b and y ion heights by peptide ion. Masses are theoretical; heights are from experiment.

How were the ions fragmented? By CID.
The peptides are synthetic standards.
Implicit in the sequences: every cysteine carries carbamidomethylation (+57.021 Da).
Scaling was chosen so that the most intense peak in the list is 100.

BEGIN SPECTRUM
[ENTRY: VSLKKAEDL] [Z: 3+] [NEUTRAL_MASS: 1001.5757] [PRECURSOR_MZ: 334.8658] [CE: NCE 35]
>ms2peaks
452.261 Th, 100 "y8^2+"
436.248 Th, 89 "b8^2+"
408.745 Th, 24 "y7^2+"
132.102 Th, 5 "y1"
187.108 Th, 5 "b2"
428.287 Th, 2 "b4"
247.129 Th, 1 "y2"
378.734 Th, 1 "b7^2+"
314.213 Th, 1 "b6^2+"
278.694 Th, 1 "b5^2+"
352.203 Th, 1 "y6^2+"
575.304 Th, 1 "y5"
447.209 Th, 1 "y4"
556.382 Th, 1 "b5"
703.398 Th, 1 "y6"
376.171 Th, 1 "y3"
214.647 Th, 1 "b4^2+"
300.192 Th, 1 "b3"
288.155 Th, 1 "y5^2+"
627.419 Th, 1 "b6"
756.461 Th, 1 "b7"
END SPECTRUM

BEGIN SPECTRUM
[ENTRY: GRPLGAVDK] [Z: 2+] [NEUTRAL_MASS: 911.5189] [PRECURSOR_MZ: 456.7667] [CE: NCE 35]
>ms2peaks
766.421 Th, 100 "b8"
651.394 Th, 92 "b7"
699.404 Th, 54 "y7"
262.140 Th, 38 "y2"
552.325 Th, 31 "b6"
147.113 Th, 16 "y1"
214.130 Th, 15 "b2"
350.205 Th, 10 "y7^2+"
361.208 Th, 9 "y3"
245.137 Th, 7 "y5^2+"
424.267 Th, 7 "b4"
489.267 Th, 7 "y5"
481.288 Th, 5 "b5"
326.200 Th, 5 "b7^2+"
383.714 Th, 4 "b8^2+"
432.245 Th, 3 "y4"
276.666 Th, 2 "b6^2+"
428.256 Th, 2 "y8^2+"
602.351 Th, 1 "y6"
311.183 Th, 1 "b3"
855.505 Th, 1 "y8"
241.148 Th, 1 "b5^2+"
END SPECTRUM

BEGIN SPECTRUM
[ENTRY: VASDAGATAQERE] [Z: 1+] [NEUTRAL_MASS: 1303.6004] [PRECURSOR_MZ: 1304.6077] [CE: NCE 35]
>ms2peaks
932.443 Th, 100 "y9"
1157.555 Th, 9 "b12"
1047.470 Th, 3 "y10"
804.385 Th, 2 "y7"
1134.502 Th, 2 "y11"
861.406 Th, 2 "y8"
632.300 Th, 2 "y5"
733.348 Th, 1 "y6"
872.411 Th, 1 "b10"
561.263 Th, 1 "y4"
744.352 Th, 1 "b9"
1001.453 Th, 1 "b11"
1205.539 Th, 1 "y12"
433.204 Th, 1 "y3"
673.315 Th, 1 "b8"
501.230 Th, 1 "b6"
373.172 Th, 1 "b4"
572.267 Th, 1 "b7"
444.209 Th, 1 "b5"
END SPECTRUM

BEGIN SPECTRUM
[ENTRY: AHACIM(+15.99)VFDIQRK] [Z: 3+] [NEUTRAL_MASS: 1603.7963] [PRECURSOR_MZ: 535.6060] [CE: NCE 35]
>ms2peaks
698.857 Th, 100 "y11^2+"
700.291 Th, 18 "b6"
209.103 Th, 17 "b2"
526.781 Th, 16 "y8^2+"
663.339 Th, 14 "y10^2+"
659.383 Th, 12 "y5"
806.452 Th, 7 "y6"
272.682 Th, 7 "y4^2+"
799.359 Th, 7 "b7"
544.357 Th, 6 "y4"
403.730 Th, 5 "y6^2+"
431.272 Th, 4 "y3"
350.649 Th, 4 "b6^2+"
553.255 Th, 4 "b5"
400.183 Th, 3 "b7^2+"
280.140 Th, 3 "b3"
729.853 Th, 3 "b12^2+"
583.324 Th, 2 "y9^2+"
905.520 Th, 2 "y7"
1061.454 Th, 2 "b9"
303.214 Th, 2 "y2"
330.195 Th, 2 "y5^2+"
440.171 Th, 1 "b4"
767.387 Th, 1 "y12^2+"
473.717 Th, 1 "b8^2+"
587.773 Th, 1 "b10^2+"
277.131 Th, 1 "b5^2+"
946.427 Th, 1 "b8"
1052.556 Th, 1 "y8"
1165.640 Th, 1 "y9"
216.140 Th, 1 "y3^2+"
531.231 Th, 1 "b9^2+"
1174.538 Th, 1 "b10"
1302.597 Th, 1 "b11"
END SPECTRUM

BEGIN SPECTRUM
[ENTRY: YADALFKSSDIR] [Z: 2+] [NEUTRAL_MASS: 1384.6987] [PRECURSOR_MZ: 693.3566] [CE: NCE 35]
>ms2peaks
1098.510 Th, 100 "b10"
288.203 Th, 68 "y2"
852.457 Th, 22 "y7"
577.294 Th, 15 "y5"
705.389 Th, 11 "y6"
518.793 Th, 11 "y9^2+"
965.541 Th, 8 "y8"
576.306 Th, 7 "y10^2+"
681.324 Th, 5 "b6"
534.256 Th, 5 "b5"
350.135 Th, 4 "b3"
809.419 Th, 4 "b7"
896.451 Th, 3 "b8"
421.172 Th, 3 "b4"
611.825 Th, 3 "y11^2+"
490.262 Th, 2 "y4"
1151.605 Th, 2 "y10"
1211.594 Th, 2 "b11"
403.230 Th, 2 "y3"
606.301 Th, 1 "b11^2+"
1036.579 Th, 1 "y9"
235.108 Th, 1 "b2"
983.483 Th, 1 "b9"
483.274 Th, 1 "y8^2+"
492.245 Th, 1 "b9^2+"
353.198 Th, 1 "y6^2+"
405.213 Th, 1 "b7^2+"
1222.643 Th, 1 "y11"
END SPECTRUM

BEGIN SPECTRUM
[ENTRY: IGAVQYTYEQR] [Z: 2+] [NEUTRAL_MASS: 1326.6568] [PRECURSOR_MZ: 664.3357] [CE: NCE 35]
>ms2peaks
859.394 Th, 100 "y6"
987.453 Th, 91 "y7"
696.331 Th, 65 "y5"
595.283 Th, 36 "y4"
469.277 Th, 15 "b5"
1086.521 Th, 14 "y8"
632.340 Th, 14 "b6"
1025.494 Th, 7 "b9"
733.388 Th, 7 "b7"
896.451 Th, 5 "b8"
1214.580 Th, 5 "y10"
1153.552 Th, 4 "b10"
1157.559 Th, 3 "y9"
579.283 Th, 3 "y9^2+"
543.764 Th, 3 "y8^2+"
607.794 Th, 2 "y10^2+"
348.669 Th, 1 "y5^2+"
END SPECTRUM

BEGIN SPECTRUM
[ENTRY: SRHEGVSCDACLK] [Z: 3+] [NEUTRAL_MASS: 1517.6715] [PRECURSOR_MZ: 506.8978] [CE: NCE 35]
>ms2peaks
853.354 Th, 100 "y7"
427.181 Th, 81 "y7^2+"
666.332 Th, 75 "b6"
606.292 Th, 68 "y5"
333.670 Th, 67 "b6^2+"
284.135 Th, 62 "b5^2+"
377.186 Th, 56 "b7^2+"
491.265 Th, 51 "y4"
766.322 Th, 50 "y6"
686.790 Th, 47 "b12^2+"
630.248 Th, 46 "b11^2+"
567.263 Th, 39 "b5"
383.665 Th, 34 "y6^2+"
381.199 Th, 33 "b3"
457.201 Th, 23 "b8^2+"
550.233 Th, 21 "b10^2+"
638.276 Th, 21 "y11^2+"
476.715 Th, 19 "y8^2+"
420.228 Th, 17 "y3"
244.140 Th, 13 "b2"
260.197 Th, 10 "y2"
753.364 Th, 10 "b7"
514.714 Th, 9 "b9^2+"
569.747 Th, 8 "y10^2+"
255.625 Th, 7 "b4^2+"
1009.444 Th, 6 "y9"
952.423 Th, 4 "y8"
303.649 Th, 3 "y5^2+"
191.103 Th, 3 "b3^2+"
246.136 Th, 3 "y4^2+"
510.242 Th, 3 "b4"
716.327 Th, 3 "y12^2+"
147.113 Th, 2 "y1"
913.394 Th, 2 "b8"
1138.487 Th, 1 "y10"
1028.421 Th, 1 "b9"
1099.458 Th, 1 "b10"
END SPECTRUM